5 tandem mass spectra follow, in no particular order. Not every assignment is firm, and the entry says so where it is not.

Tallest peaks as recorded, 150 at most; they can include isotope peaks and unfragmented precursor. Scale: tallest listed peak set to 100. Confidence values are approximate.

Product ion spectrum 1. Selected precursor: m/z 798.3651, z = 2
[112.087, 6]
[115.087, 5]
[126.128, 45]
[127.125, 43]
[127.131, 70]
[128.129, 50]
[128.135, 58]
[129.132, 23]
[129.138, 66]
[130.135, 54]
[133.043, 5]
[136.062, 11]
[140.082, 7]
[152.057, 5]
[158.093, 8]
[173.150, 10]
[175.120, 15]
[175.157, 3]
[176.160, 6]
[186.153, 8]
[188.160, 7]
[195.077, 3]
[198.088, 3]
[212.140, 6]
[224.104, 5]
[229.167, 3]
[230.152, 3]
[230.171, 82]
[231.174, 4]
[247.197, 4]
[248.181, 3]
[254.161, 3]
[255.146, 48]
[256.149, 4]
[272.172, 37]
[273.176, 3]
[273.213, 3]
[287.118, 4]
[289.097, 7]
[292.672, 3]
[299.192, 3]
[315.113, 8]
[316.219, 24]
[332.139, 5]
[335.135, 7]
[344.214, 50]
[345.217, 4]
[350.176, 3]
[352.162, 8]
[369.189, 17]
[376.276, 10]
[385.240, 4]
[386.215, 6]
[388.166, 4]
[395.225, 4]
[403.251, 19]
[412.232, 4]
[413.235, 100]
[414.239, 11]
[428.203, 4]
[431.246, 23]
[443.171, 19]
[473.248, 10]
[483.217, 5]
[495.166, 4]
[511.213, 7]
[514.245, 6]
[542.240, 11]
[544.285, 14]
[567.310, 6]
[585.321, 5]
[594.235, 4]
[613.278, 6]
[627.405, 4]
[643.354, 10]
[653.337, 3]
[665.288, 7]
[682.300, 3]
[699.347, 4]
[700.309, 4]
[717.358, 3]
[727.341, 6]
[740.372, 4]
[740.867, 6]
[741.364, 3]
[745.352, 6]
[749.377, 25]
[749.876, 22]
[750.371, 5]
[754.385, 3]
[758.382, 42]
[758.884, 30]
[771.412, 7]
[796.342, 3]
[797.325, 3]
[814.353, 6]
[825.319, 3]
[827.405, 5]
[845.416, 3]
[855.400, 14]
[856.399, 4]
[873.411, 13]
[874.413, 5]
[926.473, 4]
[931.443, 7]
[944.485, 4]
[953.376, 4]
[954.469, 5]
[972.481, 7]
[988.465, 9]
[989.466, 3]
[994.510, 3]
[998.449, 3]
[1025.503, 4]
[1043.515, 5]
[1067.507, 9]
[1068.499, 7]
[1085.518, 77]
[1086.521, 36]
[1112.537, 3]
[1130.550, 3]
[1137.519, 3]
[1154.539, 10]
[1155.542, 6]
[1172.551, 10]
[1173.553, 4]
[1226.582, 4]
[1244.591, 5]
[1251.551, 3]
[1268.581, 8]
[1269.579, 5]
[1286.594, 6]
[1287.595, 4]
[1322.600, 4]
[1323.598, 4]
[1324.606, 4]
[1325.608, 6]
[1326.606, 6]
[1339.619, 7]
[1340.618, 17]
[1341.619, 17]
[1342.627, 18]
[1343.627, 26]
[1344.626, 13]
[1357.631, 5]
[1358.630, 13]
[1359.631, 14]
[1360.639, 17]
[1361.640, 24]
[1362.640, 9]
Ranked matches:
- [TMT6plex]-NS[Phospho]PGC[Carbamidomethyl]QVASNPR, very high
Monoisotopic mass: 1594.7126 Da
Explained intensity: 66%
Residues the ladder does not order: none
Assignments: {"112.087": "Imm-R-NH3", "126.128": "reporter ion", "127.125": "reporter ion", "127.131": "reporter ion", "128.129": "reporter ion", "128.135": "reporter ion", "129.132": "reporter ion", "129.138": "reporter ion", "130.135": "reporter ion", "133.043": "Imm-C(cam)", "158.093": "y1-NH3", "175.120": "y1", "230.171": "whole tag", "231.174": "whole tag 13C", "254.161": "y2-H2O", "255.146": "y2-NH3", "256.149": "y2-NH3 13C", "272.172": "y2", "273.176": "y2 13C", "289.097": "C[Carbamidomethyl]Q internal", "315.113": "PGC[Carbamidomethyl] internal", "316.219": "a1", "344.214": "b1", "345.217": "b1 13C", "369.189": "y3-NH3", "386.215": "y3", "388.166": "C[Carbamidomethyl]QV internal", "413.235": "b2-H3PO4", "414.239": "b2-H3PO4 13C", "443.171": "PGC[Carbamidomethyl]Q internal", "473.248": "y4", "483.217": "a2", "511.213": "b2", "542.240": "PGC[Carbamidomethyl]QV internal", "544.285": "y5", "567.310": "b4-H3PO4", "613.278": "PGC[Carbamidomethyl]QVA internal", "643.354": "y6", "665.288": "b4", "727.341": "b5-H3PO4", "749.377": "precursor-H3PO4++", "749.876": "precursor-H3PO4++ 13C", "750.371": "precursor-H3PO4++ 13C2", "754.385": "y7-NH3", "771.412": "y7", "797.325": "a5", "825.319": "b5", "855.400": "b6-H3PO4", "856.399": "b6-H3PO4 13C", "931.443": "y8", "953.376": "b6", "954.469": "b7-H3PO4", "988.465": "y9", "989.466": "y9 13C", "1025.503": "b8-H3PO4", "1067.507": "y10-H2O", "1068.499": "y10-H2O 13C", "1085.518": "y10", "1086.521": "y10 13C", "1112.537": "b9-H3PO4", "1154.539": "y11-H3PO4", "1155.542": "y11-H3PO4 13C", "1226.582": "b10-H3PO4"}

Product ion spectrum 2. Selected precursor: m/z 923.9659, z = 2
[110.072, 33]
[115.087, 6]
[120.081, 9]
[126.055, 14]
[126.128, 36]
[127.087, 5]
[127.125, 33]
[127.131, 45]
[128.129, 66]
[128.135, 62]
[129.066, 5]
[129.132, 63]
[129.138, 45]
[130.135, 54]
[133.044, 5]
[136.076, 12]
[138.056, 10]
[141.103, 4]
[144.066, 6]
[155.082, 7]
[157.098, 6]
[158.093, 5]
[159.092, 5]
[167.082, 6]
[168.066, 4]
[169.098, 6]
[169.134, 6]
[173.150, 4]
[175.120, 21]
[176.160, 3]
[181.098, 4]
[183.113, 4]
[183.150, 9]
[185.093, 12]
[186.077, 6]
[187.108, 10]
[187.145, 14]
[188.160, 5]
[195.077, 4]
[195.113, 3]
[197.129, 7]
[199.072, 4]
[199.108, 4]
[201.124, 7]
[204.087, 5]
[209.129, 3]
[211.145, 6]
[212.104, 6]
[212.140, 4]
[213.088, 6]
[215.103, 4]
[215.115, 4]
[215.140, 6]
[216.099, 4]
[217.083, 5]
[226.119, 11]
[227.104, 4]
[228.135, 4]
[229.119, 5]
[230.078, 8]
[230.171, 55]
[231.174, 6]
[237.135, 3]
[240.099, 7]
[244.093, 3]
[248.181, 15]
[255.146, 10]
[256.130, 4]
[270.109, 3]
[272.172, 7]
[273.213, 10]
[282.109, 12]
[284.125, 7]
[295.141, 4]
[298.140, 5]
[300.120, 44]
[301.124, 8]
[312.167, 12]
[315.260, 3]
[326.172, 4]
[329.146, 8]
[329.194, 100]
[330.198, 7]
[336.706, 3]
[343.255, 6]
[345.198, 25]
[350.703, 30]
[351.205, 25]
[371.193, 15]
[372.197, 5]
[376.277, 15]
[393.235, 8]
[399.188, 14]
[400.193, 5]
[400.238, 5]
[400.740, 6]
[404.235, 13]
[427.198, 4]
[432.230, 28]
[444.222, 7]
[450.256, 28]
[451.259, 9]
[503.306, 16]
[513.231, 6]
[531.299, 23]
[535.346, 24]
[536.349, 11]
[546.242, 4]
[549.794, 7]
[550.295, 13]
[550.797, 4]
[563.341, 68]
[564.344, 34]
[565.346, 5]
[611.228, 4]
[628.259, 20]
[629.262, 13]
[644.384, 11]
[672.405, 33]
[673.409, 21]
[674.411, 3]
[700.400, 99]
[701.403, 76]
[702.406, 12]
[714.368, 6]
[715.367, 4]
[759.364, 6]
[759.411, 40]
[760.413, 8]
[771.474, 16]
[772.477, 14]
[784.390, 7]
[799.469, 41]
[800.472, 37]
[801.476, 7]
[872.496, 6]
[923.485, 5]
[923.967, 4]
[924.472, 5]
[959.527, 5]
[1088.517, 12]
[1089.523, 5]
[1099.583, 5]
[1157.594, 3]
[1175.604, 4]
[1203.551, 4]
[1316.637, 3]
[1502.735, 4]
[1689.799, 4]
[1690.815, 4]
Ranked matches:
- [TMT6plex]-DSVIN[Deamidated]LSESVEDGPR, very high
Monoisotopic mass: 1845.9159 Da
Explained intensity: 41%
Residues the ladder does not order: V10-E11
Assignments: {"126.128": "reporter ion", "127.125": "reporter ion", "127.131": "reporter ion", "128.129": "reporter ion", "128.135": "reporter ion", "129.132": "reporter ion", "129.138": "reporter ion", "130.135": "reporter ion", "158.093": "y1-NH3", "175.120": "y1", "230.171": "whole tag", "231.174": "whole tag 13C", "255.146": "y2-NH3", "270.109": "DGP internal", "272.172": "y2", "312.167": "y3-NH3", "329.194": "y3", "330.198": "y3 13C", "345.198": "b1", "404.235": "a2", "427.198": "y4-NH3", "432.230": "b2", "444.222": "y4", "503.306": "a3", "531.299": "b3", "644.384": "b4", "759.364": "y7", "759.411": "b5", "760.413": "b5 13C", "872.496": "b6", "923.967": "precursor++", "924.472": "precursor++ 13C", "959.527": "b7", "1088.517": "y10", "1089.523": "y10 13C", "1157.594": "b9-H2O", "1175.604": "b9", "1203.551": "y11", "1316.637": "y12", "1502.735": "y14"}

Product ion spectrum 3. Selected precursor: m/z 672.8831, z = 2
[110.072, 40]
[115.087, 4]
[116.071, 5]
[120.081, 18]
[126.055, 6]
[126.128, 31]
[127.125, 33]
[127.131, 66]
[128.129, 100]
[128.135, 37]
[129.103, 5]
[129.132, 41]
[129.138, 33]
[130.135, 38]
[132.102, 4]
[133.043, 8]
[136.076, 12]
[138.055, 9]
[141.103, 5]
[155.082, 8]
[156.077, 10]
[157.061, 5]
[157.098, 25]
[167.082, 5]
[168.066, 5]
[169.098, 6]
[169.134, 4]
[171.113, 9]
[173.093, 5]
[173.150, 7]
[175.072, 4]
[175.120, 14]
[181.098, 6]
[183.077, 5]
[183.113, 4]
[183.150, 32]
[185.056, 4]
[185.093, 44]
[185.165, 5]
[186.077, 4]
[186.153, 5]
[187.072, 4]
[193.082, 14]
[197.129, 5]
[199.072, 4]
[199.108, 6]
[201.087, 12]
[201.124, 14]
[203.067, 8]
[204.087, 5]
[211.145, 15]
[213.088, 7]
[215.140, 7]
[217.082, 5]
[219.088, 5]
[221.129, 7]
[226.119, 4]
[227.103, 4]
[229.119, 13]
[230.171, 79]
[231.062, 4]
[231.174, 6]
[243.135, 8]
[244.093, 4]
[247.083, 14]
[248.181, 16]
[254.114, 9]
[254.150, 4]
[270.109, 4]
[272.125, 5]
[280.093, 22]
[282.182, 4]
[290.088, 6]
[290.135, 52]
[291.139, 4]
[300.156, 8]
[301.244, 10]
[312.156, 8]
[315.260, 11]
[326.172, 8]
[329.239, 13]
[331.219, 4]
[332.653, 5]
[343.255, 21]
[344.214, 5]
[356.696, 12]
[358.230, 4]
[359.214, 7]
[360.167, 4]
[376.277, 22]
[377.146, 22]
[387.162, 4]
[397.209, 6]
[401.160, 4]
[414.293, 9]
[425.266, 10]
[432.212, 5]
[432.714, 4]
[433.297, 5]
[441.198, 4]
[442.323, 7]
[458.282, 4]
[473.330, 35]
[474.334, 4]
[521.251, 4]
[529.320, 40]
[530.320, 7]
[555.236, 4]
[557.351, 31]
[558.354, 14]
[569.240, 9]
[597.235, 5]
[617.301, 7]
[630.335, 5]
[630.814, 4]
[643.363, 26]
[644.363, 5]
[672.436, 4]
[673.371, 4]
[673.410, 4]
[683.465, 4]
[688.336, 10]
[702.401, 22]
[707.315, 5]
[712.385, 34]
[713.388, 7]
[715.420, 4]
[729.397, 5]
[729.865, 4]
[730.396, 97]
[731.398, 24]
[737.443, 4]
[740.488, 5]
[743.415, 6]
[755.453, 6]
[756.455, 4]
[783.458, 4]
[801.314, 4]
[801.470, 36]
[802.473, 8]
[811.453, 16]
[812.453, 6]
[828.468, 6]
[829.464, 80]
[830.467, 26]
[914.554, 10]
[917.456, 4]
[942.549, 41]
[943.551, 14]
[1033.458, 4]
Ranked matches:
- [TMT6plex]-VVNTAN[Deamidated]ILN[Deamidated]R, moderate
- [TMT6plex]-VVN[Deamidated]TANILN[Deamidated]R, very low
The peaks do not settle the modification site.
Assignments (first sequence): {"126.128": "reporter ion", "127.125": "reporter ion", "127.131": "reporter ion", "128.129": "reporter ion", "128.135": "reporter ion", "129.132": "reporter ion", "129.138": "reporter ion", "130.135": "reporter ion", "175.120": "y1", "230.171": "whole tag", "231.174": "whole tag 13C", "301.244": "a1", "329.239": "b1", "801.470": "a6", "802.473": "a6 13C", "811.453": "b6-H2O", "812.453": "b6-H2O 13C", "829.464": "b6", "830.467": "b6 13C", "914.554": "a7", "942.549": "b7", "943.551": "b7 13C"}

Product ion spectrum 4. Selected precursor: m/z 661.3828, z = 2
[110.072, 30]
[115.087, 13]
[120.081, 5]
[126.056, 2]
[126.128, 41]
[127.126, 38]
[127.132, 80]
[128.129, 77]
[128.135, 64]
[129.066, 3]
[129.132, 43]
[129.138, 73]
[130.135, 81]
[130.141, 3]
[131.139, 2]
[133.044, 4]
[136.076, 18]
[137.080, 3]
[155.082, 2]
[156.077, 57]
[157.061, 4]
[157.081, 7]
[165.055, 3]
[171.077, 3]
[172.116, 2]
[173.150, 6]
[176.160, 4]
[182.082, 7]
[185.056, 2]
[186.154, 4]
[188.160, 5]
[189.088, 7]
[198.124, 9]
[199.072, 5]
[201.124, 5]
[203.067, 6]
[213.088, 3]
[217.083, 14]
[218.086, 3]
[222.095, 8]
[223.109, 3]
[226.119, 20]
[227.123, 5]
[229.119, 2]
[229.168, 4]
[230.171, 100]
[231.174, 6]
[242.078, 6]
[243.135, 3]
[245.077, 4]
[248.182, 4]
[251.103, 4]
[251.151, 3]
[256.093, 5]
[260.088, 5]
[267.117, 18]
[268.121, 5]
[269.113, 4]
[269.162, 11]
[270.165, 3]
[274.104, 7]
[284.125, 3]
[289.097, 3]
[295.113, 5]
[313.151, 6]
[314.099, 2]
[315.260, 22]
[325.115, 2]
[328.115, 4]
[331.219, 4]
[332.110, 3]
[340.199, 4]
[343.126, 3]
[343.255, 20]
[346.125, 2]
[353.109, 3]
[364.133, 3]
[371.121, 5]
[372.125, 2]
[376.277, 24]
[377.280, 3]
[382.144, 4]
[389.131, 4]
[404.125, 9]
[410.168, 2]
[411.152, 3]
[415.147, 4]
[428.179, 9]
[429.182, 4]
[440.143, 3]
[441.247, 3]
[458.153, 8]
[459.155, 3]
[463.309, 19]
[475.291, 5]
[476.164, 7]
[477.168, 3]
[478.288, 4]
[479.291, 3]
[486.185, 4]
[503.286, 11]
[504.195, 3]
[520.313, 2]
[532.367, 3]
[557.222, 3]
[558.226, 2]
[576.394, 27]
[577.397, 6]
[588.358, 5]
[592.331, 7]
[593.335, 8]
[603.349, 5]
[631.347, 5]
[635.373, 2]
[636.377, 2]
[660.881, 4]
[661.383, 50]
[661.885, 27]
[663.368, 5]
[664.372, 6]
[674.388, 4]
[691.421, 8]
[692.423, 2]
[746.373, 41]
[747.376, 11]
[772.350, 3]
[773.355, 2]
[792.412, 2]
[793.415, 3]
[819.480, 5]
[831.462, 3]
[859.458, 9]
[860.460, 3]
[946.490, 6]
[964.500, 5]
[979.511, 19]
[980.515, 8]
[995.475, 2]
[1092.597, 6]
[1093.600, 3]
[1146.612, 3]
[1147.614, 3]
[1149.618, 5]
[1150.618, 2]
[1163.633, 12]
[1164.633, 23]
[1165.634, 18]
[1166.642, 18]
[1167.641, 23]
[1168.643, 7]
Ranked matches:
- [TMT6plex]-IC[Carbamidomethyl]QN[Deamidated]LSK[TMT6plex], very high
Monoisotopic mass: 1320.7477 Da
Explained intensity: 59%
Residues the ladder does not order: none
Assignments: {"126.128": "reporter ion", "127.126": "reporter ion", "127.132": "reporter ion", "128.129": "reporter ion", "128.135": "reporter ion", "129.132": "reporter ion", "129.138": "reporter ion", "130.135": "reporter ion", "130.141": "reporter ion", "131.139": "reporter ion", "133.044": "Imm-C(cam)", "230.171": "whole tag", "231.174": "whole tag 13C", "315.260": "a1", "343.255": "b1", "376.277": "y1", "377.280": "y1 13C", "404.125": "C[Carbamidomethyl]QN[Deamidated] internal", "463.309": "y2", "475.291": "a2", "503.286": "b2", "576.394": "y3", "577.397": "y3 13C", "603.349": "a3", "631.347": "b3", "661.383": "precursor++", "661.885": "precursor++ 13C", "674.388": "y4-NH3", "691.421": "y4", "692.423": "y4 13C", "746.373": "b4", "747.376": "b4 13C", "819.480": "y5", "831.462": "a5", "859.458": "b5", "860.460": "b5 13C", "946.490": "b6", "979.511": "y6", "980.515": "y6 13C"}

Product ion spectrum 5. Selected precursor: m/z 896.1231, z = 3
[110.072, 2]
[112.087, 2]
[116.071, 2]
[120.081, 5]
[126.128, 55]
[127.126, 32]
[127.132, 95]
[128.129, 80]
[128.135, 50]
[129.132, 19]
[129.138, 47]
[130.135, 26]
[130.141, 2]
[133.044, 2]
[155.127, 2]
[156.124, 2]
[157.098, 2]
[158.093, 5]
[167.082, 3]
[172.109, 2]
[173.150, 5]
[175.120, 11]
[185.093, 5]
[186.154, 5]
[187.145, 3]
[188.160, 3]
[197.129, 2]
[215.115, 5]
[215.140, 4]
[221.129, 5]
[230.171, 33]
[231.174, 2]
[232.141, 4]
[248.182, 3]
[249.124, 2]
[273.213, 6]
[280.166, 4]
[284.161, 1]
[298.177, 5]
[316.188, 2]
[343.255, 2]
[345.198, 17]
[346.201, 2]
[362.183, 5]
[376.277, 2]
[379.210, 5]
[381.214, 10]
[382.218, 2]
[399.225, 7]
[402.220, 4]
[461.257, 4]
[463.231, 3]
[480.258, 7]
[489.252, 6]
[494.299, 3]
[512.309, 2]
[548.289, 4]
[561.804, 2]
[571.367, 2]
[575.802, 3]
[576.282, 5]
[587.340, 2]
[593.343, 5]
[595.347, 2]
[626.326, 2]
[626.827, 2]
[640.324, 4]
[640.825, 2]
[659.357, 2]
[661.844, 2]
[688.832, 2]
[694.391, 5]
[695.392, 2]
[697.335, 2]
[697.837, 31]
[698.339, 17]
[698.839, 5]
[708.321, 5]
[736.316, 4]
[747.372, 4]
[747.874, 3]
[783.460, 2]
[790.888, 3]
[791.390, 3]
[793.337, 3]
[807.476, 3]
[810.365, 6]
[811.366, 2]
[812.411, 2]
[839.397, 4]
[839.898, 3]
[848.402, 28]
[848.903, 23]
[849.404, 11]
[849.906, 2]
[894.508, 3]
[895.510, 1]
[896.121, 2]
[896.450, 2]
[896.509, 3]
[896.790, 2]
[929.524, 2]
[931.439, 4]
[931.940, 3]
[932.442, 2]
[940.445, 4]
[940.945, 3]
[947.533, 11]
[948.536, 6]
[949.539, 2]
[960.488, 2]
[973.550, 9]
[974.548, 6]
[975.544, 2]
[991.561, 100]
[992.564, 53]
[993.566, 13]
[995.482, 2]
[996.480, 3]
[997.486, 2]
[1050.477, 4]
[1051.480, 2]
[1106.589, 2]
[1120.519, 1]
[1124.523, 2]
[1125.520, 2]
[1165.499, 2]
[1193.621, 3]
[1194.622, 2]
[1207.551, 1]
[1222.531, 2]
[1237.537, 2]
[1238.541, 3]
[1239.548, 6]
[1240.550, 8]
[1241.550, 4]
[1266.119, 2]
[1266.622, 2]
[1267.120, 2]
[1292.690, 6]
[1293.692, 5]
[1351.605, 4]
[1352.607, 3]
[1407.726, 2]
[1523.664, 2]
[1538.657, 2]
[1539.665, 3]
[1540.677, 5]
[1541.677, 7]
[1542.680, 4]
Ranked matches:
- [TMT6plex]-N[Deamidated]GSSC[Carbamidomethyl]GK[TMT6plex]EN[Deamidated]VSDPSLTITFGR, very high
Monoisotopic mass: 2685.3322 Da
Explained intensity: 84%
Residues the ladder does not order: none
Assignments: {"112.087": "Imm-R-NH3", "120.081": "Imm-F", "126.128": "reporter ion", "127.126": "reporter ion", "127.132": "reporter ion", "128.129": "reporter ion", "128.135": "reporter ion", "129.132": "reporter ion", "129.138": "reporter ion", "130.135": "reporter ion", "130.141": "reporter ion", "133.044": "Imm-C(cam)", "157.098": "PS-CO internal", "158.093": "y1-NH3", "167.082": "PS-H2O internal", "175.120": "y1", "185.093": "PS internal", "187.145": "LT-CO internal", "197.129": "LT-H2O internal", "215.115": "y2-NH3", "215.140": "LT internal", "221.129": "TF-CO internal", "230.171": "whole tag", "231.174": "whole tag 13C", "232.141": "y2", "249.124": "TF internal", "280.166": "PSL-H2O internal", "298.177": "PSL internal", "316.188": "TIT internal", "345.198": "b1", "346.201": "b1 13C", "362.183": "y3-NH3", "379.210": "y3", "399.225": "PSLT internal", "402.220": "b2", "461.257": "a3", "463.231": "y4-NH3", "480.258": "y4", "489.252": "b3", "512.309": "PSLTI internal", "548.289": "a4", "575.802": "b7++", "576.282": "b4", "593.343": "y5", "640.324": "b8++", "640.825": "b8++ 13C", "659.357": "GK[TMT6plex]EN[Deamidated] internal", "688.832": "b9-H2O++", "694.391": "y6", "695.392": "y6 13C", "697.837": "b9++", "698.339": "b9++ 13C", "698.839": "b9++ 13C2", "708.321": "a5", "736.316": "b5", "747.372": "b10++", "747.874": "b10++ 13C", "790.888": "b11++", "791.390": "b11++ 13C", "793.337": "b6", "807.476": "y7", "839.397": "b12-H2O++", "839.898": "b12-H2O++ 13C", "848.402": "b12++", "848.903": "b12++ 13C", "849.404": "b12++ 13C2", "849.906": "b12++ 13C3", "894.508": "y8", "895.510": "y8 13C", "896.121": "precursor+++", "896.450": "precursor+++ 13C", "896.790": "precursor+++ 13C2", "931.439": "b14-H2O++", "931.940": "b14-H2O++ 13C", "932.442": "b14-H2O++ 13C2", "940.445": "b14++", "940.945": "b14++ 13C", "973.550": "y9-H2O", "974.548": "y9-H2O 13C", "975.544": "y9-H2O 13C2", "991.561": "y9", "992.564": "y9 13C", "993.566": "y9 13C2", "1106.589": "y10", "1193.621": "y11", "1194.622": "y11 13C", "1292.690": "y12", "1293.692": "y12 13C", "1407.726": "y13"}

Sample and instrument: Biological source: Mus musculus. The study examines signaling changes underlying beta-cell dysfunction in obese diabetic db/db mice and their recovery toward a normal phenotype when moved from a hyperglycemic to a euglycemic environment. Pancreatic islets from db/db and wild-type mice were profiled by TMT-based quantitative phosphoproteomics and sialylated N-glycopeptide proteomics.